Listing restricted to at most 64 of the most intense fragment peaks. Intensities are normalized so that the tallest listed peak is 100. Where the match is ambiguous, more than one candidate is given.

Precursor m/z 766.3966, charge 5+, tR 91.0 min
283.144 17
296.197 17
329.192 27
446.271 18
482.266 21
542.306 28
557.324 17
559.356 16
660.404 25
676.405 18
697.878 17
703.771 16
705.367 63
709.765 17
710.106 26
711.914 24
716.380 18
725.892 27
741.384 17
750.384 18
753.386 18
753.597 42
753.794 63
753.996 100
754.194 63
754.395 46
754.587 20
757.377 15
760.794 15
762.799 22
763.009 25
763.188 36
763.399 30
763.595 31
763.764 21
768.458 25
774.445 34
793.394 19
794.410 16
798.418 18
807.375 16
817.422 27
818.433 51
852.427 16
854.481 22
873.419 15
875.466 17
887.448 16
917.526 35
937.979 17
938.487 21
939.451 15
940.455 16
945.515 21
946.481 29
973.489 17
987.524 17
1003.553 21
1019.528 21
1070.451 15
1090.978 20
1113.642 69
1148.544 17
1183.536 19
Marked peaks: y3-H2O at 329.192; y4 at 446.271; b4 at 482.266; y5 at 559.356; y6 at 660.404; b6 at 716.380; y15++ at 725.892; b12++ at 741.384; precursor-CH4SO^5 at 753.597; precursor-CH4SO^5 13C at 753.794; precursor-CH4SO^5 13C2 at 753.996; precursor-CH4SO^5 13C3 at 754.194; precursor-H2O^5 at 762.799; y7 at 774.445; b20+++ at 793.394; y16++ at 794.410; b7 at 817.422; y18++ at 887.448; a8 at 917.526; y19++ at 937.979; y19++ 13C at 938.487; b8 at 945.515; y20++ at 987.524; b17-NH3++ at 1019.528
Best match: RLPDYATKFIEM[Oxidation]ILM[Oxidation]VTADHGPAVSGAHNTIVTAR
Conf.: 0.90
Modified residues: oxidation on M12 and oxidation on M15
Mass error: -0.8 ppm
Explained intensity: 42%
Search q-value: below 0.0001
Organism: Ectocarpus siliculosus

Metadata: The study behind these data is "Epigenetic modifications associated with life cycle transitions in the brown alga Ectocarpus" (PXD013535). Origin (species): Ectocarpus siliculosus. Recorded for this sample: strain: Ec32; material: histones from isolated nuclei; extract: acid-extracted histones, SDS-PAGE gel band, protease digest. Digestion was done with trypsin. Acquisition details: instrument Q Exactive HF-X, fragmentation HCD.